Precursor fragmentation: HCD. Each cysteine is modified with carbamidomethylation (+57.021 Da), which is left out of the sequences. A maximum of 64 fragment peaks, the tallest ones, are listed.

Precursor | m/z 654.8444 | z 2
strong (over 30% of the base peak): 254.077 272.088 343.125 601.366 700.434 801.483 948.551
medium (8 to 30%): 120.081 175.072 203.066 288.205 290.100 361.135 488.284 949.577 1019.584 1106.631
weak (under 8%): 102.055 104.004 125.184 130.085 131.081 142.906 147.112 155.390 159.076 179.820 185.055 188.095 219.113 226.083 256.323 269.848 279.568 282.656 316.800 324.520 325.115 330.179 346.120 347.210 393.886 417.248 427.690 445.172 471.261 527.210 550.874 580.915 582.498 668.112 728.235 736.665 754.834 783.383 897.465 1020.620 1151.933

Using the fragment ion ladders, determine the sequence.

A neutral mass of 1307.674 Da follows from the precursor at m/z 654.8444 with charge 2+.

The y ions, taken from the C-terminus, build up from water plus a proton (19.018):
y2 288.205: +269.187 = possibly L/I + R (order not shown)
y3 417.248: +129.043 = E
y4 488.284: +71.036 = A
y5 601.366: +113.082 = L/I
y6 700.434: +99.068 = V
y7 801.483: +101.049 = T
y8 948.551: +147.068 = F
y9 1019.584: +71.033 = A
y10 1106.631: +87.047 = S
The whole peptide (MH+) lies 202.05 above the last y ion, matching possibly D + S (order not shown)

From the N-terminus, the b series, with one proton (1.007) as its origin:
b2 203.066: +202.059 = possibly A + M, or D + S (order not shown)
b3 290.100: +87.034 = S
b4 361.135: +71.035 = A

Sequence with mass gaps: [202.059 Da]SAFTVLAE[269.187 Da]. L is written for L/I.

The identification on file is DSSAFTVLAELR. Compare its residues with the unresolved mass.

Gap 202.059 -> DS (202.059)
Gap 269.187 -> LR (269.185)
Calculated mass 1307.672 Da; observed 1307.674 Da.

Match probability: 0.99
Labelled peaks: 102.055: imm E, 120.081: imm F, 131.081: SA-CO internal, 159.076: SA internal, 175.072: a2, 185.055: b2-H2O, 203.066: b2, 219.113: AF internal, 272.088: b3-H2O, 288.205: y2, 290.100: b3, 343.125: b4-H2O, 361.135: b4, 417.248: y3, 471.261: y4-NH3, 488.284: y4, 601.366: y5, 700.434: y6, 801.483: y7, 948.551: y8, 1019.584: y9, 1106.631: y10